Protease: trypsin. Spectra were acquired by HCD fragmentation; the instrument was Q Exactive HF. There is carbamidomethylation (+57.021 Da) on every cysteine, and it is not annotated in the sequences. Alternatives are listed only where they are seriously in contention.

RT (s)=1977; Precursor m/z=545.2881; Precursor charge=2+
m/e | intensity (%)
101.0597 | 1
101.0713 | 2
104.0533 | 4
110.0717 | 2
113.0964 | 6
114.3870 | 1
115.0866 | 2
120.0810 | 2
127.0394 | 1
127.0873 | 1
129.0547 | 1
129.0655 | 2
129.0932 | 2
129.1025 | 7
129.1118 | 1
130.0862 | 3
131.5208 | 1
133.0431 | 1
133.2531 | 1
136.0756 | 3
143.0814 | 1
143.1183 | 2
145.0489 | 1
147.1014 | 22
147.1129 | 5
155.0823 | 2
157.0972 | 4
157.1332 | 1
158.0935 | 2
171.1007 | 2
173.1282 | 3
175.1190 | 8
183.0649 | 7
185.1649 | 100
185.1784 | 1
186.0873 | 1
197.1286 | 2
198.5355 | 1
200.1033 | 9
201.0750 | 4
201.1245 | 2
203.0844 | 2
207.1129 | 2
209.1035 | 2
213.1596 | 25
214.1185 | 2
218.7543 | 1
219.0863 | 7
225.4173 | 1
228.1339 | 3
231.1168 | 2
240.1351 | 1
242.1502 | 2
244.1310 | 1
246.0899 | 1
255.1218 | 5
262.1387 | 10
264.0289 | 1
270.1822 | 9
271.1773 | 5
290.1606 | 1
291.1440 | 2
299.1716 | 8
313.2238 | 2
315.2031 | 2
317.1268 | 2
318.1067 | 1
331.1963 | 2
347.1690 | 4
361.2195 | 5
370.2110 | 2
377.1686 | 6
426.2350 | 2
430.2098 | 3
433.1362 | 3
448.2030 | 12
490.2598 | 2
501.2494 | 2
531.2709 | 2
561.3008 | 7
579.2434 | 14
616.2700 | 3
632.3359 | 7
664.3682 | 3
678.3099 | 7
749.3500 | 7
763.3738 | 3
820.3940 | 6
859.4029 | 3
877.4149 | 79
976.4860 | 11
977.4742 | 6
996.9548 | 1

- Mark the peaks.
  y1 +K 147.1129 | y2 +D 262.1387 | y3 +D 377.1686 | y4 +A 448.2030 | y5 +M 579.2434 | y6 +V 678.3099 | y7 +A 749.3500 | y8 +A 820.3940 | y9 +G 877.4149 | y10 +V 976.4860 | b2 +IV 213.1596 | b3 +G 270.1822 | y1-H2O 129.1025 | y1-NH3 130.0862 | y2-H2O 244.1310 | y9-H2O 859.4029 | y9-H2O(2+) 430.2098 | a2 185.1649 | internal GA-CO 101.0713 | internal AA-CO 115.0866 | internal GA 129.0655 | internal AA 143.0814 | internal VG 157.0972 | internal GAA 200.1033 | internal MA 203.0844 | internal VGA 228.1339 | internal VM 231.1168 | internal AAV 242.1502 | internal VGAA 299.1716 | internal MADD 433.1362 | imm(M) 104.0533

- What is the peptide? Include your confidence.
  IVGAAVMADDK, 90%

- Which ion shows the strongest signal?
  The ion a2 gives the peak at m/z 185.1649; it corresponds to the first 2 residues (IV), charge 1+, minus CO.

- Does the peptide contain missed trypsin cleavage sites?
  No missed cleavages.

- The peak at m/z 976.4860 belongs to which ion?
  The peak at m/z 976.4860 belongs to y10, i.e. the last 10 residues (VGAAVMADDK), charge 1+.

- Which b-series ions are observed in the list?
  b2 and b3.